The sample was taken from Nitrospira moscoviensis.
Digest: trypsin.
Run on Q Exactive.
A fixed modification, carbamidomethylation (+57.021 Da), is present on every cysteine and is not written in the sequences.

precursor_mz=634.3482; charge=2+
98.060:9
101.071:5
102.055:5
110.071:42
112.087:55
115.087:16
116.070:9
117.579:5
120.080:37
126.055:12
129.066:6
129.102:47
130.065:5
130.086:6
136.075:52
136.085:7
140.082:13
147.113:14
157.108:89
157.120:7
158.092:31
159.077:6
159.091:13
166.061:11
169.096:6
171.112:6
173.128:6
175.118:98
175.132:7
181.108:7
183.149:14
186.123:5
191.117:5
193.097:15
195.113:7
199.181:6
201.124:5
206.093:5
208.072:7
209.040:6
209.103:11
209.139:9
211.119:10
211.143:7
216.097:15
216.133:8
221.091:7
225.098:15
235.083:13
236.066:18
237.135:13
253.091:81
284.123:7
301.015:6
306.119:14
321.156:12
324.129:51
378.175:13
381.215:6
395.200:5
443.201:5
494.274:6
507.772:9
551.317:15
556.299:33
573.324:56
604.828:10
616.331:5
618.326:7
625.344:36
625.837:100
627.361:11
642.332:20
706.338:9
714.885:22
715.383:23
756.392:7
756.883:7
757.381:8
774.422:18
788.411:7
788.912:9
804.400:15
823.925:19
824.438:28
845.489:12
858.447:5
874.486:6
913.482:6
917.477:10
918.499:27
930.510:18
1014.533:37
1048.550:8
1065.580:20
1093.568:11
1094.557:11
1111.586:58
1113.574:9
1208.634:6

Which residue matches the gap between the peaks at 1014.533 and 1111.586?
The interval measures 97.053 and matches proline (P), residue mass 97.053.

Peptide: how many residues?
It has 10 residues.

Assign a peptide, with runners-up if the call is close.
RPPLYFVGYR, very strong

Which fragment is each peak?
p-NH3++ 625.837, y1 175.118, y1-H2O 157.108, y9 1111.586, immonium R-NH3 112.087, immonium Y 136.075, immonium F 120.080, y8 1014.533, p-H2O++ 625.344, y9++ 556.299, y1-NH3 158.092, a9 1065.580, b8 930.510, b6 774.422, y6 804.400, y3-NH3 378.175, b2-NH3 237.135, y2-NH3 321.156, b5 627.361, y9-NH3 1094.557, b9 1093.568, y7 917.477, y8++ 507.772, internal PPLYF 618.326, b8-NH3 913.482, y4 494.274, y3 395.200

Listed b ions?
b5, b6, b8 and b9.

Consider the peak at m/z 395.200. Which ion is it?
The ion at m/z 395.200 is y3, corresponding to the last 3 residues (GYR), charge 1+.

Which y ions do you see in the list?
y1, y3, y4, y6, y7, y8 and y9.

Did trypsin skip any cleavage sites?
Missed cleavages: none.